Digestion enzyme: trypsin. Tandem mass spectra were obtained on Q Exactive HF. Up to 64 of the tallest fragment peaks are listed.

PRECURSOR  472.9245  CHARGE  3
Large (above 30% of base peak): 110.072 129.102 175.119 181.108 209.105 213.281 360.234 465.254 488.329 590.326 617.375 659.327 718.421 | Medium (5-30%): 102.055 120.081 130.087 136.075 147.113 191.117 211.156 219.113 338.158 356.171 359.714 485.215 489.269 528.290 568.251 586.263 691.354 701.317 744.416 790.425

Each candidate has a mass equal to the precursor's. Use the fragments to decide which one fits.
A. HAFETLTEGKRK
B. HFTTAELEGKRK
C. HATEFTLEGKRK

The peptide is HAFETLTEGKRK (A).

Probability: 99%
Peak assignments:
102.055	immonium E
110.072	immonium H
120.081	immonium F
129.102	y1-H2O
130.087	y1-NH3
147.113	y1
181.108	a2
191.117	int(AF-CO)
209.105	b2
219.113	int(AF)
338.158	b3-H2O
356.171	b3
359.714	y6++
485.215	b4
488.329	y4
568.251	b5-H2O
586.263	b5
617.375	y5
718.421	y6